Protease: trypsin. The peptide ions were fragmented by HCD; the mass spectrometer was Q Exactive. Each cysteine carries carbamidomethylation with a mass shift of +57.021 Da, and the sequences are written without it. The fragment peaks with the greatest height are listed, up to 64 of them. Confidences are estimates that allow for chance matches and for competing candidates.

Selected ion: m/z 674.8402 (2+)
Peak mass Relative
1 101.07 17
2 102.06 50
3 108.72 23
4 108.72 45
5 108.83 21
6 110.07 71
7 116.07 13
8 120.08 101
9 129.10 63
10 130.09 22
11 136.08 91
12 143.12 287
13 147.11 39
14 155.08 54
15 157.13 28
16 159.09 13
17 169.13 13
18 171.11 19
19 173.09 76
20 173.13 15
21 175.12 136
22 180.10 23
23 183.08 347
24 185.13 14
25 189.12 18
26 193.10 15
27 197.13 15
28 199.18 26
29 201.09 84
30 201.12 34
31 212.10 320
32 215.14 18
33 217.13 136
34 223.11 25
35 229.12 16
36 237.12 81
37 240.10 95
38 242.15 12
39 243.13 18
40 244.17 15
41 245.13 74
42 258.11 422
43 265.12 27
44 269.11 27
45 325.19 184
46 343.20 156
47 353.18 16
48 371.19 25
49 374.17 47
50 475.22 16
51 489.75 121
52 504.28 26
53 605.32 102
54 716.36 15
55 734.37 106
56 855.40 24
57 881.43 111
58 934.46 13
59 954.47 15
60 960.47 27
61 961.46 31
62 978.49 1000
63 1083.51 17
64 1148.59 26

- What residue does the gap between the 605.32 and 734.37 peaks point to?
  The spacing of 129.05 matches glutamate (E), whose residue mass is 129.04.

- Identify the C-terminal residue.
  R, arginine.

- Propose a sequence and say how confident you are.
  * EAGIPFETSLER, 99%

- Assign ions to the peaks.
  102.06 a1 | 120.08 Imm-F | 143.12 int(GI-CO) | 171.11 int(GI) | 173.09 a2 | 173.13 int(SL-CO) | 175.12 y1 | 183.08 b2-H2O | 201.09 b2 | 201.12 int(SL) | 215.14 int(LE-CO) | 217.13 int(PF-CO) | 240.10 b3-H2O | 242.15 int(AGI) | 243.13 int(LE) | 245.13 int(PF) | 258.11 b3 | 343.20 a4 | 353.18 b4-H2O | 371.19 b4 | 374.17 int(PFE) | 475.22 int(PFET) | 489.75 y8^2 | 504.28 y4 | 605.32 y5 | 716.36 y6-H2O | 734.37 y6 | 881.43 y7 | 960.47 y8-H2O | 961.46 y8-NH3 | 978.49 y8 | 1148.59 y10

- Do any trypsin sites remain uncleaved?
  No.

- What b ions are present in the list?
  b2, b3 and b4.

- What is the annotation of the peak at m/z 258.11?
  m/z 258.11 is labelled b3, which refers to the first 3 residues (EAG), charge 1+.